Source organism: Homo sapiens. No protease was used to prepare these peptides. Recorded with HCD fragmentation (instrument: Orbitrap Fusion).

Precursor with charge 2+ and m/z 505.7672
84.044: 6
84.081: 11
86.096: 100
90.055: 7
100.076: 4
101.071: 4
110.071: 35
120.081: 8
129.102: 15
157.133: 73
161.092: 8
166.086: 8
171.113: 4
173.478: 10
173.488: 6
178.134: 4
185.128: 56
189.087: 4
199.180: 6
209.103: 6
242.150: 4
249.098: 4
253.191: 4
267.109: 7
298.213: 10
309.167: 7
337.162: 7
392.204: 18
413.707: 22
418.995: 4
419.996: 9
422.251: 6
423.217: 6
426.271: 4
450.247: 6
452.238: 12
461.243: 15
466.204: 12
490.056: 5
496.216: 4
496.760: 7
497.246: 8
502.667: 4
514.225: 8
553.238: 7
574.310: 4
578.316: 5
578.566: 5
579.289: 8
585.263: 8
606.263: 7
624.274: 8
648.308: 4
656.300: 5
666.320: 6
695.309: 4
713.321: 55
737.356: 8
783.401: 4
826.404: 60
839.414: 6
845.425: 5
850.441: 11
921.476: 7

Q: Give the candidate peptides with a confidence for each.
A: ALLGAAHESAA (99%)

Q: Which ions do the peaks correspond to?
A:
Imm-E-H2O: 84.044
Imm-L/I: 86.096
y1: 90.055
Imm-H: 110.071
a2: 157.133
y2: 161.092
internal LG: 171.113
b2: 185.128
internal AH: 209.103
internal LGA: 242.150
internal HE-H2O: 249.098
internal HE: 267.109
b3: 298.213
internal GAAH: 337.162
y9^2: 413.707
b5: 426.271
b10-H2O^2: 452.238
b10^2: 461.243
y5-H2O: 496.216
precursor-H2O^2: 496.760
y5: 514.225
y6: 585.263
y7: 656.300
y8-H2O: 695.309
y8: 713.321
y9: 826.404
b9: 850.441
b10: 921.476

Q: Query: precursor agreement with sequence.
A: The calculated m/z equals 505.7669; accordingly, the error equals +0.6 ppm.

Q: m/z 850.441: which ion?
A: You are looking at b9 at m/z 850.441, which corresponds to the first 9 residues (ALLGAAHES), charge 1+.